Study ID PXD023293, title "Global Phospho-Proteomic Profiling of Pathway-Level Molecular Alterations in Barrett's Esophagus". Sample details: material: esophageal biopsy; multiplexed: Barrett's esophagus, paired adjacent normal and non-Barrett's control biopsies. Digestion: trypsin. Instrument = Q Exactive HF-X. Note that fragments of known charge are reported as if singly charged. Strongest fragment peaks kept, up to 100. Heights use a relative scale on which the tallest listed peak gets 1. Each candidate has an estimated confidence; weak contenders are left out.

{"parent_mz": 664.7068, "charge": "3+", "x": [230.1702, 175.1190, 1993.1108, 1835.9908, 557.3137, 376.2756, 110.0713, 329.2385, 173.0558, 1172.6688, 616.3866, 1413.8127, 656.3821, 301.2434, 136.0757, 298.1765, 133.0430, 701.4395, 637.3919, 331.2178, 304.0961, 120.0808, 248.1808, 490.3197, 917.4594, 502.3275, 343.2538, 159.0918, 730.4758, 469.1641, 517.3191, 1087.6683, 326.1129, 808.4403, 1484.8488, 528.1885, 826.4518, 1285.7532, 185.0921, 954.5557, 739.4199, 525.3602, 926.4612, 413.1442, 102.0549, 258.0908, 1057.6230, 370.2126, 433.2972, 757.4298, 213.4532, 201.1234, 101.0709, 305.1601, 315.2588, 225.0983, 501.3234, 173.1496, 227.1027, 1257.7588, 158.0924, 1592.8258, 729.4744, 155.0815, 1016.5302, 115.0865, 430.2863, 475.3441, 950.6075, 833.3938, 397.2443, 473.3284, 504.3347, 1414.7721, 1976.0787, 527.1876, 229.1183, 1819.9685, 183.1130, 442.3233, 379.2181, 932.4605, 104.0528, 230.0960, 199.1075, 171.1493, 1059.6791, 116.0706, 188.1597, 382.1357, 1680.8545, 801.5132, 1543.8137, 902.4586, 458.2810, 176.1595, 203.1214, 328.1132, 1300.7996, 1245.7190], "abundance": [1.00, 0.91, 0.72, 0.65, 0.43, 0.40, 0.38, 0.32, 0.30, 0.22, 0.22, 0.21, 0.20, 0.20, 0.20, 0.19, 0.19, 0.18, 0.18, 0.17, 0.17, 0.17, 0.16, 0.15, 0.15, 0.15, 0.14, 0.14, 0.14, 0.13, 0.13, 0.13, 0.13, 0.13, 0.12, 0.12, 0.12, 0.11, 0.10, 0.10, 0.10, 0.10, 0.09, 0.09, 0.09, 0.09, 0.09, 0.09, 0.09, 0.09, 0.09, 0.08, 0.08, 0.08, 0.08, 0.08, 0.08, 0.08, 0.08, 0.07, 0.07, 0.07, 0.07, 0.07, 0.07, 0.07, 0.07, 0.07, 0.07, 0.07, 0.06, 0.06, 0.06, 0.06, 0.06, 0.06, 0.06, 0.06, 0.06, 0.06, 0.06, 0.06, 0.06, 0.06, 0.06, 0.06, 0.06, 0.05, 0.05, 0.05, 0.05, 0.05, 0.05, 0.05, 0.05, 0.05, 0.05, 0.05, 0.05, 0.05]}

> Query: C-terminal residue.
Arginine [R].

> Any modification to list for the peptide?
Modified: yes (a TMT 6/10/11-plex tag on the N-terminus and a TMT 6/10/11-plex tag on K3).

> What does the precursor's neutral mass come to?
1991.099 Da, obtained as 3 × (m/z − 1.00728).

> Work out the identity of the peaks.
101.0709  immonium Q
102.0549  immonium E
120.0808  immonium F
158.0924  y1-NH3
159.0918  immonium W
175.1190  y1
230.1702  tag ion
301.2434  a1
305.1601  y2-NH3
329.2385  b1
430.2863  a2
458.2810  b2
917.4594  y7-NH3
1172.6688  b6
1257.7588  a7
1285.7532  b7
1413.8127  b8
1484.8488  b9

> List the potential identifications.
[TMT6plex]-VEK[TMT6plex]NENLQAWFR [0.99]

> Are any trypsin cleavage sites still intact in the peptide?
It contains 1, located after K3.

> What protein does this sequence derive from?
WASH complex subunit 5 (WASHC5, Q12768), residues 466 to 477.

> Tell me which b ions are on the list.
b1, b2, b6, b7, b8 and b9.